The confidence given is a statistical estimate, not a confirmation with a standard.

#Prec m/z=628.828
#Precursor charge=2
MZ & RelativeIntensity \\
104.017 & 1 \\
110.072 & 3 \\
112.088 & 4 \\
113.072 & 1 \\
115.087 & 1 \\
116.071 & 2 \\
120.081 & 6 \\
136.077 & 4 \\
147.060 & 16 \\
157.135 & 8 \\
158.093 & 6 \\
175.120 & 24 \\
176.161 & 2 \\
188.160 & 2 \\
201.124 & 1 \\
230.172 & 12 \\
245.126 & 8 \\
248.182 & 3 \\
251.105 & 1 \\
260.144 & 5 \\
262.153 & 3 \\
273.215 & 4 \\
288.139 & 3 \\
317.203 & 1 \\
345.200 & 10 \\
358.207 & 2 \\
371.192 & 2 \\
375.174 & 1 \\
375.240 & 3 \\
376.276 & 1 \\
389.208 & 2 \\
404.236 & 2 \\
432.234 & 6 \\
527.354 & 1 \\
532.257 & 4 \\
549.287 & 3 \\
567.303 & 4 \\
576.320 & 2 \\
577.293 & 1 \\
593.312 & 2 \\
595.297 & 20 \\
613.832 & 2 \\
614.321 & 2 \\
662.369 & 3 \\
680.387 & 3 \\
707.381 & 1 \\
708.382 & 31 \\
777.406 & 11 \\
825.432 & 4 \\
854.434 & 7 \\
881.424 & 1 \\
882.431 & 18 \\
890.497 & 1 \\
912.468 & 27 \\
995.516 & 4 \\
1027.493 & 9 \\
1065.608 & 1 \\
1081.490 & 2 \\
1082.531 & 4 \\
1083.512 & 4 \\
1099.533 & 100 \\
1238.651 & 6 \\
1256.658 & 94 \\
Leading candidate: [TMT6plex]-DSYLC[Propionamide]LSR
Estimated probability: 99%
Alternatives: none in contention
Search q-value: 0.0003
Source protein: Leucine-rich repeat LGI family member 3 (Lgi3, Q8K406)
Location: 434-441
Residues the ladder does not order: none
What each peak is: 1256.66 [precursor], 708.38 [b4], 912.47 [y7], 175.12 [y1], 595.30 [b3], 882.43 [b5], 230.17 [intact tag], 345.20 [b1], 245.13 [y2-17], 854.43 [a5], 432.23 [b2], 158.09 [y1-17], 825.43 [y6], 112.09 [imm(R-17)], 567.30 [a3], 995.52 [b6], 136.08 [imm(Y)], 532.26 [y4-17], 262.15 [y2], 680.39 [a4], 549.29 [y4], 662.37 [y5], 375.24 [y3], 358.21 [y3-17], 404.24 [a2], 317.20 [a1], 375.17 [int. C[Propionamide]LS], 577.29 [b3-18]

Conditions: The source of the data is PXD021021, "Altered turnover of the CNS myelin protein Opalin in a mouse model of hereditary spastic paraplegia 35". The sample is from Mus musculus. enzyme=trypsin. Source instrument: LTQ Orbitrap Velos. Multiply charged fragments may be listed at their singly charged m/z, since the data were charge-deconvoluted.